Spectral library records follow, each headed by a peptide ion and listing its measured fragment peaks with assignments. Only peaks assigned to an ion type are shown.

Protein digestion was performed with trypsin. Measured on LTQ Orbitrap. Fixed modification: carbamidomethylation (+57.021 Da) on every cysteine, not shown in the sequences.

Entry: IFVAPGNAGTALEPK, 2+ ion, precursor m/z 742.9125
120.0802 Th, 11 F immonium; 219.1504 Th, 5 internal-FV-CO; 233.1655 Th, 56 a2+; 244.1663 Th, 24 y2+; 247.1450 Th, 7 internal-FV; 261.1601 Th, 100 b2+; 269.1251 Th, 7 internal-PGN; 318.1826 Th, 8 internal-FVA
355.1976 Th, 7 y3-H2O+; 360.2297 Th, 35 b3+; 486.2906 Th, 4 y4+; 519.2648 Th, 5 y11-NH3++; 527.7845 Th, 21 y11++; 557.3367 Th, 7 y5+; 563.3092 Th, 4 y12++; 658.3800 Th, 5 y6+
682.3476 Th, 7 b7-NH3+; 715.4026 Th, 12 y7+; 786.4269 Th, 7 y8+; 900.4872 Th, 7 y9+; 957.5007 Th, 19 y10+; 1036.5540 Th, 5 y11-H2O+; 1037.5380 Th, 4 y11-NH3+; 1054.5574 Th, 83 y11+
1125.5909 Th, 20 y12+; 1224.6719 Th, 14 y13+
Chance of being right: 99%

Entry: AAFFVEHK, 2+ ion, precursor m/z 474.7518
110.0710 Th, 24 H immonium; 115.0868 Th, 25 a2+; 120.0810 Th, 100 F immonium; 129.1026 Th, 28 y1-H2O+; 130.0864 Th, 16 y1-NH3+; 143.0824 Th, 17 b2+; 147.1131 Th, 32 y1+; 266.1616 Th, 24 y2-H2O+
284.1722 Th, 50 y2+; 290.1504 Th, 11 b3+; 366.1801 Th, 16 internal-AFF; 395.2060 Th, 22 y3-H2O+; 413.2177 Th, 20 y3+; 439.2344 Th, 15 y7++; 512.2831 Th, 48 y4+; 659.3540 Th, 70 y5+
806.4183 Th, 34 y6+
Chance of being right: 99%

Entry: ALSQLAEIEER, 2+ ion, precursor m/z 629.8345
157.1341 Th, 35 a2+; 175.1182 Th, 18 y1+; 185.1296 Th, 29 b2+; 201.1243 Th, 6 internal-LS; 216.0979 Th, 25 internal-SQ; 244.1689 Th, 8 a3+; 304.1636 Th, 14 y2+; 329.1816 Th, 10 internal-LSQ
382.2129 Th, 7 b4-H2O+; 433.1994 Th, 7 y3+; 529.2656 Th, 9 y4-NH3+; 546.2944 Th, 21 y4+; 675.3353 Th, 31 y5+; 729.3530 Th, 7 y6-NH3+; 746.3695 Th, 100 y6+; 859.4500 Th, 74 y7+
987.5286 Th, 16 y8+; 1074.5466 Th, 54 y9+
Chance of being right: 99%

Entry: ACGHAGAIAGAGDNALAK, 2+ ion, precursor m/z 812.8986
110.0713 Th, 34 H immonium; 129.1019 Th, 53 y1-H2O+; 147.1126 Th, 47 y1+; 218.1498 Th, 74 y2+; 331.2369 Th, 32 y3+; 426.1542 Th, 73 b4+; 469.2010 Th, 66 a5+; 497.1989 Th, 62 b5+
516.3129 Th, 42 y5+; 554.2211 Th, 56 b6+; 625.2600 Th, 100 b7+; 647.7883 Th, 44 b15++; 742.3634 Th, 26 y8-NH3+; 809.3824 Th, 60 b9+; 816.4401 Th, 41 y9+; 869.4475 Th, 25 y10-H2O+
887.4553 Th, 64 y10+; 937.4395 Th, 33 b11+; 1000.5283 Th, 30 y11+; 1128.6012 Th, 58 y13+; 1199.6475 Th, 48 y14+; 1294.5626 Th, 30 b15+
Chance of being right: 99%

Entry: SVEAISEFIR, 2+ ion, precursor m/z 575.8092
120.0810 Th, 17 F immonium; 159.1132 Th, 100 a2+; 175.1187 Th, 18 y1+; 187.1077 Th, 36 b2+; 316.1521 Th, 23 b3+; 435.2754 Th, 16 y3+; 564.3157 Th, 15 y4+; 651.3459 Th, 77 y5+
764.4362 Th, 36 y6+; 835.4630 Th, 58 y7+; 964.5120 Th, 89 y8+
Chance of being right: 99%